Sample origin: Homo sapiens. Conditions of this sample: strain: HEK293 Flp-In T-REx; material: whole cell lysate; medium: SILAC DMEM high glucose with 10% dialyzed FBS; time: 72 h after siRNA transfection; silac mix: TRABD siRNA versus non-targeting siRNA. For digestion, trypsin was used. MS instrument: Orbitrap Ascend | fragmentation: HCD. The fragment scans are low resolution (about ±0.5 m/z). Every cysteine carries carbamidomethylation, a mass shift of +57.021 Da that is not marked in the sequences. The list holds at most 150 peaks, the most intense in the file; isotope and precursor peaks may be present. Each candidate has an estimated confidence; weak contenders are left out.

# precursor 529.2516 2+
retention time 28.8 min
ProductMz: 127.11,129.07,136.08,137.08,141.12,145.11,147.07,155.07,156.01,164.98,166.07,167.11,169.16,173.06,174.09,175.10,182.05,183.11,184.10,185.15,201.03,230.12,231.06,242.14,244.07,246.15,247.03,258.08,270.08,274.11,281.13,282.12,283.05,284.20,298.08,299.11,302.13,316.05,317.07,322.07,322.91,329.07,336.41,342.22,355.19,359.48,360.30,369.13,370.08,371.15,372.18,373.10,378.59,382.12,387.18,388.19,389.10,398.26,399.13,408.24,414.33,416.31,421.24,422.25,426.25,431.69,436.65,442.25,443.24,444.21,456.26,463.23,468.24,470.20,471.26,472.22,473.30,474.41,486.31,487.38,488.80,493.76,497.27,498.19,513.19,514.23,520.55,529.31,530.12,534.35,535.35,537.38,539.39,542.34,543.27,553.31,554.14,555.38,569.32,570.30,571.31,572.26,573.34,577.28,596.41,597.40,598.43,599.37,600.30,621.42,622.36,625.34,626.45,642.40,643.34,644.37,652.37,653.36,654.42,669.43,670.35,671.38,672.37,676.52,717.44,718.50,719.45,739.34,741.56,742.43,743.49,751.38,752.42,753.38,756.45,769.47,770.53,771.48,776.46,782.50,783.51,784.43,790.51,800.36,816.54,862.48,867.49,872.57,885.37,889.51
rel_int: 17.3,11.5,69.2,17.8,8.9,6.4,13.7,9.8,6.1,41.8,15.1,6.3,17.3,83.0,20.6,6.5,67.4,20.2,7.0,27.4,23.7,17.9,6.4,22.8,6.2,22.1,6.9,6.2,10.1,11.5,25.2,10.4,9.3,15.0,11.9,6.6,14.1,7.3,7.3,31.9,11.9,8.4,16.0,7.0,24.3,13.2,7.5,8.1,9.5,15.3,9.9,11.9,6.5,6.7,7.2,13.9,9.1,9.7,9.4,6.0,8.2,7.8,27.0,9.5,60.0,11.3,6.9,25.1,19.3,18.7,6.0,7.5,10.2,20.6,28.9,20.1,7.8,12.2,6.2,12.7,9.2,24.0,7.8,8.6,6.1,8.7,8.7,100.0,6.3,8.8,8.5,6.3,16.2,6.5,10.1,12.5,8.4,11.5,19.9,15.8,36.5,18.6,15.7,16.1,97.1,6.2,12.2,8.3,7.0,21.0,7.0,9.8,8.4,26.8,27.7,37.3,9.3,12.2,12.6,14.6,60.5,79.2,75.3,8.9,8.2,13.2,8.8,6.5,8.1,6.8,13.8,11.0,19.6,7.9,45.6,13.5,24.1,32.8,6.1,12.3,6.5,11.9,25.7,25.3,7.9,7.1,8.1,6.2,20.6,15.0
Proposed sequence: GDECGLALGR(+10.01)
Estimated probability: 0.99
Mods: a heavy SILAC label on R10; Formula: C35[13C]6H70N10[15N]4O16S; Precursor error: -1.1 ppm; Matched intensity: 18%; Bond coverage: 8 of 9; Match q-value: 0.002; Organism: Homo sapiens; Neutral mass: 1056.489 Da; Order not shown by the fragments: G1-D2
Matched peaks:
a(2) 145.11
b(2)-18 155.07
b(2) 173.06
y(1) 185.15
y(2) 242.14
a(3) 274.11
b(3) 302.13
y(3) 355.19
y(4)-18 408.24
y(4) 426.25
y(5) 539.39
y(6) 596.41
y(6) M+1 597.40
y(7)-17 739.34
y(7) 756.45
y(8) 885.37